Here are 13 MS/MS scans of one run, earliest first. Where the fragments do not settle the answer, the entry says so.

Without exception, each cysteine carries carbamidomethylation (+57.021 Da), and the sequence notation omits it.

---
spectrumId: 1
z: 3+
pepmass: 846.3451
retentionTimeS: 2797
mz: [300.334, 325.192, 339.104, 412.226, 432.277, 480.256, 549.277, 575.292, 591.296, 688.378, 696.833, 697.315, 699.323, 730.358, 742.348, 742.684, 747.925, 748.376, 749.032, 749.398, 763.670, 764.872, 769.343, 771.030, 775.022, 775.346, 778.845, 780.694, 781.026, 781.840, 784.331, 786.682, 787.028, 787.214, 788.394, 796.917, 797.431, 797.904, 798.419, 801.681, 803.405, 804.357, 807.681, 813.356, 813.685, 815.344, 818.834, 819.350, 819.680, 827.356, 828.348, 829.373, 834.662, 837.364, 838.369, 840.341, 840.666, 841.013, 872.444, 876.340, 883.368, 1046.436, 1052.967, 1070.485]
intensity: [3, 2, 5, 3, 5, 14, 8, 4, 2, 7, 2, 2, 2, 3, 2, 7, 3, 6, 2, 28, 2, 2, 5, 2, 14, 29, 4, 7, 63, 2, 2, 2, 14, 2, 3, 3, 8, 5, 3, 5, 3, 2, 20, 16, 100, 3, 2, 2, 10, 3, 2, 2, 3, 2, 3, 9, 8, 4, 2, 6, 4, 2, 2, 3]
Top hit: DGYGGSR[Label:13C(6)]DS[Phospho]YSSSR[Label:13C(6)]S[Phospho]DLYSSGR[Label:13C(6)]
Chance of being right: 35%
Not ruled out: DGYGGSR[Label:13C(6)]DS[Phospho]YSS[Phospho]SR[Label:13C(6)]SDLYSSGR[Label:13C(6)] (15%); DGYGGSR[Label:13C(6)]DS[Phospho]YSSS[Phospho]R[Label:13C(6)]SDLYSSGR[Label:13C(6)] (15%); DGYGGSR[Label:13C(6)]DS[Phospho]YS[Phospho]SSR[Label:13C(6)]SDLYSSGR[Label:13C(6)] (15%)
Protein match: RNA-binding motif protein, X chromosome (RBMX, P38159) | Protein positions: 318-339
Peak annotations, taking the likeliest candidate: {"325.192": "y3", "412.226": "y4", "575.292": "y5", "688.378": "y6", "803.405": "y7", "697.315": "y12^2", "778.845": "y13^2", "699.323": "b7", "784.331": "b14^2", "813.356": "y14-H3PO4^2", "883.368": "b9-H3PO4", "1046.436": "b10-H3PO4", "818.834": "b15-H3PO4^2", "876.340": "b16-H3PO4^2", "813.685": "parent-H3PO4^3", "840.341": "parent-H2O^3", "840.666": "parent-NH3^3"}

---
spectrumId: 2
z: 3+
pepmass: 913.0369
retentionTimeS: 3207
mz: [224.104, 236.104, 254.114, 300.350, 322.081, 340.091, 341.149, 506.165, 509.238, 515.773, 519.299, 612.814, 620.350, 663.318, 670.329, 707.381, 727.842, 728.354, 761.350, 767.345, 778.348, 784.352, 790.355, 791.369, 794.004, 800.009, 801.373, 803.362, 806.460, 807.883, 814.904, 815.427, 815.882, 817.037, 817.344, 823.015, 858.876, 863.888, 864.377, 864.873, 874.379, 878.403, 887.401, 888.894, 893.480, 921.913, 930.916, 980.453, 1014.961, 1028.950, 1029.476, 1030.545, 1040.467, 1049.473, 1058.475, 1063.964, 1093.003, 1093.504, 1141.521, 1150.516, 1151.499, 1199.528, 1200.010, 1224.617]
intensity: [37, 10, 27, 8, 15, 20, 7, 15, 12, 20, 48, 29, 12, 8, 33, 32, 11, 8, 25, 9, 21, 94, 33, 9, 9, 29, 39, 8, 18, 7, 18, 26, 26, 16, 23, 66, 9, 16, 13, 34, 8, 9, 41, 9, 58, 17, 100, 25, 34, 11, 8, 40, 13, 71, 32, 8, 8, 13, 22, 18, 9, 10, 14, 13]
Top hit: ATS[Phospho]PSSS[Phospho]VSGDFDDGHHSVSTPGPSR[Label:13C(6)]
Chance of being right: 80%
Not ruled out: AT[Phospho]SPSSS[Phospho]VSGDFDDGHHSVSTPGPSR[Label:13C(6)] (10%)
Protein match: Protein polybromo-1 (PBRM1, Q86U86) | Protein positions: 8-33
Peak annotations, taking the likeliest candidate: {"519.299": "y5", "620.350": "y6", "707.381": "y7", "893.480": "y9", "1030.545": "y10", "515.773": "y10^2", "1224.617": "y12", "612.814": "y12^2", "670.329": "y13^2", "727.842": "y14^2", "801.373": "y15^2", "887.401": "y17^2", "930.916": "y18^2", "980.453": "y19^2", "1063.964": "y20^2", "800.009": "y23^3", "340.091": "b3", "878.403": "y17-H2O^2", "921.913": "y18-H2O^2", "1014.961": "y20-H3PO4^2", "1058.475": "y21-H3PO4^2", "1150.516": "y23-H3PO4^2", "322.081": "b3-H2O", "506.165": "b5-H2O"}

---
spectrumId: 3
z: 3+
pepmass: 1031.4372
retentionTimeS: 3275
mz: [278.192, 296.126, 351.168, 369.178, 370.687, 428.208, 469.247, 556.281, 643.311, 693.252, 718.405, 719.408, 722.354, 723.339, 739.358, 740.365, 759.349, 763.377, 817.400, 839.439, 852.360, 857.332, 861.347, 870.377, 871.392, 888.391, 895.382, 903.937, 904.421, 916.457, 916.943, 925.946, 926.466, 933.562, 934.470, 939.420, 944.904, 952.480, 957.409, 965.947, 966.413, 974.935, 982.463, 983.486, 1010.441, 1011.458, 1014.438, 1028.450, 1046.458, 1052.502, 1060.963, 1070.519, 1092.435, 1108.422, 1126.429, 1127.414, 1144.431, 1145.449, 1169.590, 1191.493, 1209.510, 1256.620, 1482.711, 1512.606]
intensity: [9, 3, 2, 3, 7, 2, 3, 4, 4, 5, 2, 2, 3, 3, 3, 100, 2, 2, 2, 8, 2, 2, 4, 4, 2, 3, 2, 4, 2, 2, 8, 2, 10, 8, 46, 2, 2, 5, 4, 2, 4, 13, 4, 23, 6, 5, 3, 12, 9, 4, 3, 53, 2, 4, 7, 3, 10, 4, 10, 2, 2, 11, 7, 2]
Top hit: EDK[Label:2H(4)]S[Phospho]PSEESAPTTS[Phospho]PESVSGSVPSSGSSGR[Label:13C(6)]
Chance of being right: 75%
Not ruled out: EDK[Label:2H(4)]S[Phospho]PSEESAPTT[Phospho]SPESVSGSVPSSGSSGR[Label:13C(6)] (10%); EDK[Label:2H(4)]S[Phospho]PSEESAPT[Phospho]TSPESVSGSVPSSGSSGR[Label:13C(6)] (5%); EDK[Label:2H(4)]SPS[Phospho]EESAPTTS[Phospho]PESVSGSVPSSGSSGR[Label:13C(6)] (5%)
Protein match: UV excision repair protein RAD23 homolog A (RAD23A, P54725) | Protein positions: 120-149
Peak annotations, taking the likeliest candidate: {"469.247": "y5", "556.281": "y6", "643.311": "y7", "740.365": "y8", "370.687": "y8^2", "839.439": "y9", "926.466": "y10", "983.486": "y11", "1070.519": "y12", "1169.590": "y13", "1256.620": "y14", "1482.711": "y16", "974.935": "y20^2", "857.332": "b7", "1144.431": "b10", "722.354": "y8-H2O", "723.339": "y8-NH3", "1052.502": "y12-H2O", "925.946": "y20-H3PO4^2", "966.413": "y20-NH3^2", "759.349": "b7-H3PO4", "888.391": "b8-H3PO4", "1046.458": "b10-H3PO4", "1126.429": "b10-H2O", "1512.606": "b14-H3PO4", "693.252": "internal-PTTS[Phospho]PE"}

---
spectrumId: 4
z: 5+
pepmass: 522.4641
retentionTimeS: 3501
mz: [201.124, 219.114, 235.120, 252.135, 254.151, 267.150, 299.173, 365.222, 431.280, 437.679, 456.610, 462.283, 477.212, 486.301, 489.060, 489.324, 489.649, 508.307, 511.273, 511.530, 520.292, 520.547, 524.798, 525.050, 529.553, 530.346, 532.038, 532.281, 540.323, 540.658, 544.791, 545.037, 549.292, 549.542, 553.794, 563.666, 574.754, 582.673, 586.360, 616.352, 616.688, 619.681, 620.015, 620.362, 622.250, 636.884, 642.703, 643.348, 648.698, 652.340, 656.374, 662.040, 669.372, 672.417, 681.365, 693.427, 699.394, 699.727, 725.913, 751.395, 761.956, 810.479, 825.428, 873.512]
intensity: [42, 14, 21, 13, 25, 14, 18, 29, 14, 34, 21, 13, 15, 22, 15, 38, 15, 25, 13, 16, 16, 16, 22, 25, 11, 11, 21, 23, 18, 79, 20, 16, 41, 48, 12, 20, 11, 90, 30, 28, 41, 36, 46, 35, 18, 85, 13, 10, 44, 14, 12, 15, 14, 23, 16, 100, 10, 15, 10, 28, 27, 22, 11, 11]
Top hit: GQLST[Phospho]PTGS[Phospho]PHLTTVHR[Label:13C(6)]PLPPSR[Label:13C(6)]
Chance of being right: 55%
Not ruled out: GQLS[Phospho]TPTGS[Phospho]PHLTTVHR[Label:13C(6)]PLPPSR[Label:13C(6)] (20%); GQLSTPT[Phospho]GS[Phospho]PHLTTVHR[Label:13C(6)]PLPPSR[Label:13C(6)] (15%)
Protein match: Phosphatase and actin regulator 3 (PHACTR3, Q96KR7) | Protein positions: 270-292
Peak annotations, taking the likeliest candidate: {"365.222": "y3", "462.283": "y4", "672.417": "y6", "486.301": "y8^2", "586.360": "y10^2", "636.884": "y11^2", "693.427": "y12^2", "761.956": "y13^2", "508.307": "y13^3", "810.479": "y14^2", "540.658": "y14^3", "681.365": "y18^3", "299.173": "b3", "873.512": "y16-H3PO4^2"}

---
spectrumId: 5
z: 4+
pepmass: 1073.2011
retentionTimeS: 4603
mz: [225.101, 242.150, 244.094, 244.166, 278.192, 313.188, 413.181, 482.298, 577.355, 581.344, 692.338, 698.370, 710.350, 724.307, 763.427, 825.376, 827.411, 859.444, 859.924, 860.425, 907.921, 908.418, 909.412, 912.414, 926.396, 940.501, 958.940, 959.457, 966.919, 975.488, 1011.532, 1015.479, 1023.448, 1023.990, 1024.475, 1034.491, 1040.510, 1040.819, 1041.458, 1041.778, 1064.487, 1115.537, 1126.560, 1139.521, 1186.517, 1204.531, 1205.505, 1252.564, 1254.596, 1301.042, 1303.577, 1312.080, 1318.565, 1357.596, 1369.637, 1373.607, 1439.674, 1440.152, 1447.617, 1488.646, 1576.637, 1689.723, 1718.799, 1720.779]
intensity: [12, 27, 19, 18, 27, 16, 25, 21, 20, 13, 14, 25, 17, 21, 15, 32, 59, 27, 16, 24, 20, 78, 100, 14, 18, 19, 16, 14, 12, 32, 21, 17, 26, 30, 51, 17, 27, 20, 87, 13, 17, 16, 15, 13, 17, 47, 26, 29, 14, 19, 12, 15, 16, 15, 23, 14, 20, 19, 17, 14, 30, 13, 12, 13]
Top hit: HSTSPSLDSEYNEELNEDDSQS[Phospho]DEK[Label:2H(4)]DQDAIETDAM[Oxidation]IK[Label:2H(4)]
Chance of being right: 70%
Not ruled out: HSTSPSLDSEYNEELNEDDS[Phospho]QSDEK[Label:2H(4)]DQDAIETDAM[Oxidation]IK[Label:2H(4)] (30%)
Protein match: Replication factor C subunit 1 (RFC1, P35251) | Protein positions: 1085-1121
Peak annotations, taking the likeliest candidate: {"482.298": "y4", "698.370": "y6", "827.411": "y7", "940.501": "y8", "1011.532": "y9", "1126.560": "y10", "1254.596": "y11", "1369.637": "y12", "1064.487": "y18^2", "1301.042": "y22^2", "1357.596": "y23^2", "225.101": "b2", "413.181": "b4", "710.350": "b7", "825.376": "b8", "912.414": "b9", "1041.458": "b10", "1204.531": "b11", "1318.565": "b12", "1447.617": "b13", "724.307": "b13^2", "1576.637": "b14", "1689.723": "b15", "966.919": "b17^2", "907.921": "y16-H3PO4^2", "1015.479": "y18-H3PO4^2", "692.338": "b7-H2O", "1023.448": "b10-H2O", "1186.517": "b11-H2O", "244.094": "internal-NE"}

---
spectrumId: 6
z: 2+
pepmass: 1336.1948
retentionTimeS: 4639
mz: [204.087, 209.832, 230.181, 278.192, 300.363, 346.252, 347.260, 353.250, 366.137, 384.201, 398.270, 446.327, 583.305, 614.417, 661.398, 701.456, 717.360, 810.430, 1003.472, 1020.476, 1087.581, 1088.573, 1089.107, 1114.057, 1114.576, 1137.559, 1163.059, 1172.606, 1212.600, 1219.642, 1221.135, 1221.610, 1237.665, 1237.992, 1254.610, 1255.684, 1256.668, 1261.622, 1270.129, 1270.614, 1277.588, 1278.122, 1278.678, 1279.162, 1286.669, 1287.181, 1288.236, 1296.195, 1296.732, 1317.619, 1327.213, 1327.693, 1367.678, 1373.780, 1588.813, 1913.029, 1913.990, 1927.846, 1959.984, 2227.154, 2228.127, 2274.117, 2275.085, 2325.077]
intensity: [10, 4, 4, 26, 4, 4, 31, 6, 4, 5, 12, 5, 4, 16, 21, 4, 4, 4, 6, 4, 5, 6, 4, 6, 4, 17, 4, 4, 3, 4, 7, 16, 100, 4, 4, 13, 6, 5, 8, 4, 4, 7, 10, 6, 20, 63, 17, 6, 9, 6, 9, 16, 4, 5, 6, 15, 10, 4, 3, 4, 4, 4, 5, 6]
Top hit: K[Label:2H(4)]PPAPPS[Phospho]PVQSQSPSTNWSPAVPVK[Label:2H(4)]
Chance of being right: 85%
Intensity explained: 33% | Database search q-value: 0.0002 | Protein match: Serine/arginine repetitive matrix protein 1 (SRRM1, Q8IYB3) | Protein positions: 763-787
Peak annotations: {"347.260": "y3", "446.327": "y4", "614.417": "y6", "701.456": "y7", "1588.813": "y15", "1913.029": "y18", "2274.117": "y21", "1137.559": "y21^2", "1221.610": "y23^2", "1270.129": "y24^2", "230.181": "b2", "398.270": "b4", "1163.059": "b22^2", "1088.573": "y21-H3PO4^2", "1212.600": "y23-H2O^2", "1221.135": "y24-H3PO4^2", "1261.622": "y24-NH3^2", "661.398": "b7-H3PO4", "1367.678": "b13-H2O", "1959.984": "b19-H3PO4", "1020.476": "b19-H2O^2", "2227.154": "b22-H3PO4", "1327.693": "parent-NH3^2"}

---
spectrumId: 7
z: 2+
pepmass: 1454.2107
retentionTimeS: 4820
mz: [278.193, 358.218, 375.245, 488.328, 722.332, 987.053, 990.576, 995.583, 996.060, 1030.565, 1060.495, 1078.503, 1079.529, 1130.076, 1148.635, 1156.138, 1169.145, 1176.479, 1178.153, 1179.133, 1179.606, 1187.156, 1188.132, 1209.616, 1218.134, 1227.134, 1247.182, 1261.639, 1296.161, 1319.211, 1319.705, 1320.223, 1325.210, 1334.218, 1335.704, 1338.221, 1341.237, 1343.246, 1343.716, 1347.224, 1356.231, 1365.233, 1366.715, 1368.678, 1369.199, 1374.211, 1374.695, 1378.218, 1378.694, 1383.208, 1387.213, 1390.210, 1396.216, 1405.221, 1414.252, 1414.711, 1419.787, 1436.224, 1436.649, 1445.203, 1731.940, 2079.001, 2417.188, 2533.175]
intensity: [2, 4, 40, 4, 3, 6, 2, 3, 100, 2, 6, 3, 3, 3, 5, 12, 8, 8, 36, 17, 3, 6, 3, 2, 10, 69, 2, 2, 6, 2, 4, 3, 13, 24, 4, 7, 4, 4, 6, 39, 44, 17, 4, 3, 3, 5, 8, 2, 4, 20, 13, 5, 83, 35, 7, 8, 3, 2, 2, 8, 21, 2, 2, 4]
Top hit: TVSS[Phospho]PPTS[Phospho]PR[Label:13C(6)]PGSAATVSASTSNIIPPR[Label:13C(6)]
Chance of being right: 85%
Intensity explained: 47% | Protein match: Signal recognition particle subunit SRP72 (SRP72, O76094) | Protein positions: 618-645
Peak annotations: {"278.193": "y2", "375.245": "y3", "488.328": "y4", "990.576": "y9", "1148.635": "y11", "1419.787": "y14", "1731.940": "y18", "996.060": "y20^2", "1130.076": "y22^2", "1227.134": "y24^2", "1176.479": "b10", "2533.175": "b25", "358.218": "y3-NH3", "987.053": "y20-H2O^2", "1030.565": "y21-H3PO4^2", "1178.153": "y24-H3PO4^2", "1218.134": "y24-H2O^2", "1261.639": "y25-H3PO4^2", "1078.503": "b10-H3PO4", "1405.221": "parent-H3PO4^2", "1445.203": "parent-H2O^2", "722.332": "internal-PPTS[Phospho]PR[Label:13C(6)]"}

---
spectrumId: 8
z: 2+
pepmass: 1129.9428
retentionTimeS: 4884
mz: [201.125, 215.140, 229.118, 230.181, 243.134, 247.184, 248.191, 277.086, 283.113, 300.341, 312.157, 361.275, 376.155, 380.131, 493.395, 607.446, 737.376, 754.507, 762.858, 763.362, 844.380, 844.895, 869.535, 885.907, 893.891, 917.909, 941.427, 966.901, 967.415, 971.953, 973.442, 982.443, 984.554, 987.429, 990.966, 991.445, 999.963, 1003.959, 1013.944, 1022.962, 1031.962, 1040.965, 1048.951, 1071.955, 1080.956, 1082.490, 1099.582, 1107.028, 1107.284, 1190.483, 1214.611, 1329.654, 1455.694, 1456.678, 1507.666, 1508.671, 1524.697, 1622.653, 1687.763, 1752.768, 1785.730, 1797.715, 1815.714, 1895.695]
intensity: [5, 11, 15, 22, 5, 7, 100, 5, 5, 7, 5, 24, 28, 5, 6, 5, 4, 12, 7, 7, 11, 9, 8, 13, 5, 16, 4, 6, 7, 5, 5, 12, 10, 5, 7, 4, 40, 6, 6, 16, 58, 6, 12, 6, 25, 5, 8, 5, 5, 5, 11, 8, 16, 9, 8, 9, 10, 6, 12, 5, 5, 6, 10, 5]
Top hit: VEM[Oxidation]YS[Phospho]GS[Phospho]DDDDDFNK[Label:2H(4)]LPK[Label:2H(4)]
Chance of being right: 70%
Not ruled out: VEM[Oxidation]Y[Phospho]S[Phospho]GSDDDDDFNK[Label:2H(4)]LPK[Label:2H(4)] (15%); VEM[Oxidation]Y[Phospho]SGS[Phospho]DDDDDFNK[Label:2H(4)]LPK[Label:2H(4)] (10%)
Protein match: Eukaryotic translation initiation factor 5B (EIF5B, O60841) | Protein positions: 131-148
Peak annotations, taking the likeliest candidate: {"248.191": "y2", "361.275": "y3", "493.395": "y4", "607.446": "y5", "754.507": "y6", "869.535": "y7", "984.554": "y8", "1099.582": "y9", "1214.611": "y10", "1329.654": "y11", "229.118": "b2", "376.155": "b3", "230.181": "y2-H2O", "1455.694": "y13-H3PO4", "1785.730": "y15-H3PO4", "966.901": "y16-H3PO4^2", "312.157": "b3-CH4SO", "201.125": "a2", "1080.956": "parent-H3PO4^2", "277.086": "internal-EM[Oxidation]"}

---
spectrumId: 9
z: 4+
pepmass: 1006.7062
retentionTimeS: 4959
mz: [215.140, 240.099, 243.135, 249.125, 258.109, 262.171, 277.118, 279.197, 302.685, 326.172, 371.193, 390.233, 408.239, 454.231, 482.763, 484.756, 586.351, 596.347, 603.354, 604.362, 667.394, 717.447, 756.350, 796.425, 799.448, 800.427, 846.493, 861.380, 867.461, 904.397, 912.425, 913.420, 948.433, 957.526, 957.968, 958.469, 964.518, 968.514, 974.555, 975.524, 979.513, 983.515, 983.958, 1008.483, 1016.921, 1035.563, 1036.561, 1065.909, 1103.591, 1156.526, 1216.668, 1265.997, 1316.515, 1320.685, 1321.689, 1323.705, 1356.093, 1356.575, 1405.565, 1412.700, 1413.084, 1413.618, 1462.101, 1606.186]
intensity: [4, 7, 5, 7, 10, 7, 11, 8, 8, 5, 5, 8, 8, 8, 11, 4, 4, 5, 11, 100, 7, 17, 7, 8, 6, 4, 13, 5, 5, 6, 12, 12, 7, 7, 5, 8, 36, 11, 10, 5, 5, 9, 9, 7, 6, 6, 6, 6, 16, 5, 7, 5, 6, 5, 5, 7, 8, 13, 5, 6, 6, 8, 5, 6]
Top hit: LK[Label:2H(4)]NGFPHPEPDCNPSEAAS[Phospho]EESNSEIEQEIPVEQK[Label:2H(4)]
Chance of being right: 30%
Not ruled out: LK[Label:2H(4)]NGFPHPEPDCNPSEAASEESNS[Phospho]EIEQEIPVEQK[Label:2H(4)] (25%); LK[Label:2H(4)]NGFPHPEPDCNPSEAASEES[Phospho]NSEIEQEIPVEQK[Label:2H(4)] (25%); LK[Label:2H(4)]NGFPHPEPDCNPS[Phospho]EAASEESNSEIEQEIPVEQK[Label:2H(4)] (5%)
Protein match: Nucleolar RNA helicase 2 (DDX21, Q9NR30) | Protein positions: 150-184
Peak annotations, taking the likeliest candidate: {"279.197": "y2", "408.239": "y3", "604.362": "y5", "302.685": "y5^2", "717.447": "y6", "846.493": "y7", "974.555": "y8", "1103.591": "y9", "1216.668": "y10", "912.425": "b16^2", "262.171": "y2-NH3", "390.233": "y3-H2O", "586.351": "y5-H2O", "957.526": "y8-NH3", "1156.526": "y20-H2O^2", "326.172": "internal-PVE", "371.193": "internal-IEQ", "454.231": "internal-PVEQ"}

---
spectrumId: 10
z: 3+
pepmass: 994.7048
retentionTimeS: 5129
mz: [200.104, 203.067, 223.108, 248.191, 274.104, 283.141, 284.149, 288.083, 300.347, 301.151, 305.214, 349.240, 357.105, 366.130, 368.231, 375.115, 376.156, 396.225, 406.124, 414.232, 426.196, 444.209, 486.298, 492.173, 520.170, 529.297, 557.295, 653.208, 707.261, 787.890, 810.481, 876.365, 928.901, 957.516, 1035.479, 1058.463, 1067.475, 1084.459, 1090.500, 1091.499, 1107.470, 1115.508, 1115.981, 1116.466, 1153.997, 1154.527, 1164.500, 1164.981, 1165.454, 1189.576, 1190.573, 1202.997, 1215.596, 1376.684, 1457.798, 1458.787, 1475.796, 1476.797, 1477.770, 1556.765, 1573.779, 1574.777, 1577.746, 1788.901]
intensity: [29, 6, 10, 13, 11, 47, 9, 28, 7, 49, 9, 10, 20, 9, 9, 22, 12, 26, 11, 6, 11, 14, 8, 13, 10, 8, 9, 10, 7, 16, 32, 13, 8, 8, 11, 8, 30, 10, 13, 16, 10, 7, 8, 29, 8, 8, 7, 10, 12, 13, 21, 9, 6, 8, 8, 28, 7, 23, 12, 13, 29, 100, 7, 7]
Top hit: DGDSYDPYDFS[Phospho]DT[Phospho]EEEM[Oxidation]PQVHTPK[Label:2H(4)]
Chance of being right: 70%
Not ruled out: DGDSYDPY[Phospho]DFS[Phospho]DTEEEM[Oxidation]PQVHTPK[Label:2H(4)] (10%); DGDSYDPY[Phospho]DFSDT[Phospho]EEEM[Oxidation]PQVHTPK[Label:2H(4)] (5%)
Protein match: DNA replication licensing factor MCM3 (MCM3, P25205) | Protein positions: 701-724
Peak annotations, taking the likeliest candidate: {"248.191": "y2", "349.240": "y3", "486.298": "y4", "810.481": "y7", "957.516": "y8", "1215.596": "y10", "1165.454": "y18^2", "288.083": "b3", "375.115": "b4", "653.208": "b6", "928.901": "y15-H3PO4^2", "1116.466": "y18-H3PO4^2", "357.105": "b4-H2O", "520.170": "b5-H2O", "366.130": "internal-DSY"}

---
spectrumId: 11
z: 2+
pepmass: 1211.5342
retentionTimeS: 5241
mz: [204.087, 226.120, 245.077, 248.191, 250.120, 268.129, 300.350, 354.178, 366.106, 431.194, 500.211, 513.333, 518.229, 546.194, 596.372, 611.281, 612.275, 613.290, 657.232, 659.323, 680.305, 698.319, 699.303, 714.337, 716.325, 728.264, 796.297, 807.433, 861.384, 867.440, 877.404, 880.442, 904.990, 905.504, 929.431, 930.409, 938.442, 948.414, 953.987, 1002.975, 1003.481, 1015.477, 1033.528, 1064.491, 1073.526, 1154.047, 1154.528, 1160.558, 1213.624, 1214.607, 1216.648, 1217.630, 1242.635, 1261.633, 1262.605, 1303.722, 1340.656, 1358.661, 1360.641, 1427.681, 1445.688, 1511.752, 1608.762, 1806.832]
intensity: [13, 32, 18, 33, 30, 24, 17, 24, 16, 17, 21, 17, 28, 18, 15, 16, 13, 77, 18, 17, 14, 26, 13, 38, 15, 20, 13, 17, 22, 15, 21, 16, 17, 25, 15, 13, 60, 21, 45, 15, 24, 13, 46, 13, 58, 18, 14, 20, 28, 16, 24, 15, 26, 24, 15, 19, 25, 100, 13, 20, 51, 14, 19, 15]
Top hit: YSPTS[Phospho]PTYSPTSPVYTPTS[Phospho]PK[Label:2H(4)]
Chance of being right: 70%
Not ruled out: YS[Phospho]PTSPTYSPTSPVYTPTS[Phospho]PK[Label:2H(4)] (10%); YSPTS[Phospho]PTYSPTSPVYTPT[Phospho]SPK[Label:2H(4)] (5%)
Protein match: DNA-directed RNA polymerase II subunit RPB1 (POLR2A, P24928) | Protein positions: 1888-1908
Peak annotations, taking the likeliest candidate: {"248.191": "y2", "613.290": "y5", "714.337": "y6", "877.404": "y7", "1073.526": "y9", "1160.558": "y10", "1358.661": "y12", "1445.688": "y13", "1608.762": "y14", "1340.656": "y12-H2O", "1427.681": "y13-H2O", "938.442": "y17-H3PO4^2", "431.194": "b4-H2O", "518.229": "b5-H3PO4", "716.325": "b7-H3PO4", "796.297": "b7-H2O", "366.106": "internal-PTS[Phospho]"}

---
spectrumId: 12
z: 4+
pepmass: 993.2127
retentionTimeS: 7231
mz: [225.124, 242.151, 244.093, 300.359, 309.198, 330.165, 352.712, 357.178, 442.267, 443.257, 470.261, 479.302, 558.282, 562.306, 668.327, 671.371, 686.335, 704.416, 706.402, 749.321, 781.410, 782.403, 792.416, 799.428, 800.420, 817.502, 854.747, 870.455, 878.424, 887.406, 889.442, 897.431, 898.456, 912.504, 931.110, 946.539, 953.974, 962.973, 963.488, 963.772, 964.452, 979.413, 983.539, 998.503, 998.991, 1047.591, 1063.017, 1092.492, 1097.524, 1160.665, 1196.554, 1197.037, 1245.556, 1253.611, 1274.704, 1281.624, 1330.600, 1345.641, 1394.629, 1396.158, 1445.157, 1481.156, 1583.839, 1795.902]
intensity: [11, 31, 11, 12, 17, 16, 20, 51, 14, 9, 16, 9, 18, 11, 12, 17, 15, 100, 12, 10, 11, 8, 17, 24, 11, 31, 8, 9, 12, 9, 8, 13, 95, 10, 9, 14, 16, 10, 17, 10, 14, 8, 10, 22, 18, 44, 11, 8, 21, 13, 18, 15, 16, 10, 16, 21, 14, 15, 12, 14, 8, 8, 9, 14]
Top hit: LQDISELLATGAGLS[Phospho]ES[Phospho]EAEPDGDHNITELPQAVAGR[Label:13C(6)]
Chance of being right: 95%
Intensity explained: 70% | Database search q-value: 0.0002 | Protein match: Suppressor of SWI4 1 homolog (PPAN, Q9NQ55) | Protein positions: 224-260
Peak annotations: {"309.198": "y3", "479.302": "y5", "704.416": "y7", "352.712": "y7^2", "817.502": "y8", "946.539": "y9", "1047.591": "y10", "1160.665": "y11", "1274.704": "y12", "1583.839": "y15", "792.416": "y15^2", "1795.902": "y17", "898.456": "y17^2", "962.973": "y18^2", "998.503": "y19^2", "1063.017": "y20^2", "242.151": "b2", "357.178": "b3", "470.261": "b4", "686.335": "b6", "799.428": "b7", "912.504": "b8", "983.539": "b9", "889.442": "y17-H2O^2", "953.974": "y18-H2O^2", "1097.524": "y21-H3PO4^2", "1245.556": "y23-H3PO4^2", "1330.600": "y25-H3PO4^2", "1394.629": "y27-H3PO4^2", "1445.157": "y28-H3PO4^2", "225.124": "b2-NH3", "668.327": "b6-H2O", "781.410": "b7-H2O", "782.403": "b7-NH3", "442.267": "a4", "244.093": "internal-QD", "330.165": "internal-ISE"}

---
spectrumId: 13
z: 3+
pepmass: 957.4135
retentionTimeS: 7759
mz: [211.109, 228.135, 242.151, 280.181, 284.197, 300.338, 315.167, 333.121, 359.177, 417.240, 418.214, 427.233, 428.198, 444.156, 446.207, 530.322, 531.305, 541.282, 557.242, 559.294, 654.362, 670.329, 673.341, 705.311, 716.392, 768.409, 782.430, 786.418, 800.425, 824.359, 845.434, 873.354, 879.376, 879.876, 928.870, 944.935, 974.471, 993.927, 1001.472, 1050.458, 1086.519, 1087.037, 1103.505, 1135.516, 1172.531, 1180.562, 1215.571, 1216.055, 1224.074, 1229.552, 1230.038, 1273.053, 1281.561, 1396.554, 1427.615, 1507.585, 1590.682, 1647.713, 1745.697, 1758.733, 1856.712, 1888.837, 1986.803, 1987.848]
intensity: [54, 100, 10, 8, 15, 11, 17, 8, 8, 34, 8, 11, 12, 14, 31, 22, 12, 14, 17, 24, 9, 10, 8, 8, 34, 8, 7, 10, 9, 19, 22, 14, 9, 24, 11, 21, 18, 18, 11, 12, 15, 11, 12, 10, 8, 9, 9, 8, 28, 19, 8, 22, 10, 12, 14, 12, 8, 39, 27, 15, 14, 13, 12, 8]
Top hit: VQSGMGLILQGYES[Phospho]GS[Phospho]EEEGEIHEK[Label:2H(4)]
Chance of being right: 90%
Not ruled out: VQSGMGLILQGY[Phospho]ESGS[Phospho]EEEGEIHEK[Label:2H(4)] (10%)
Intensity explained: 51% | Protein match: Serine/threonine-protein kinase PRP4 homolog (PRP4K, Q13523) | Protein positions: 129-153
Peak annotations, taking the likeliest candidate: {"280.181": "y2", "417.240": "y3", "530.322": "y4", "716.392": "y6", "845.434": "y7", "974.471": "y8", "1103.505": "y9", "228.135": "b2", "315.167": "b3", "673.341": "b7", "786.418": "b8", "1172.531": "y10-H3PO4", "1229.552": "y11-H3PO4", "1396.554": "y12-H3PO4", "1745.697": "y15-H3PO4", "873.354": "y15-H3PO4^2", "1986.803": "y17-H3PO4", "993.927": "y17-H3PO4^2", "1050.458": "y18-H3PO4^2", "1135.516": "y20-H3PO4^2", "1273.053": "y23-H3PO4^2", "211.109": "b2-NH3", "768.409": "b8-H2O", "242.151": "internal-LQ", "284.197": "internal-GLI", "333.121": "internal-SGMG", "359.177": "internal-GMGL"}

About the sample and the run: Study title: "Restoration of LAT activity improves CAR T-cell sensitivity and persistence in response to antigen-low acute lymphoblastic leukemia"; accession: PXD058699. The specimen is from Homo sapiens. Recorded for this sample: strain: Jurkat (CD22BBz CAR clone) co-incubated with NALM6; material: cells; time: 15 min co-incubation; extract: phosphopeptides (TiO2 and Fe-NTA enrichment); fraction: high pH fraction 11. Digest: trypsin. Mass spectrometer Q Exactive HF-X, fragmentation HCD.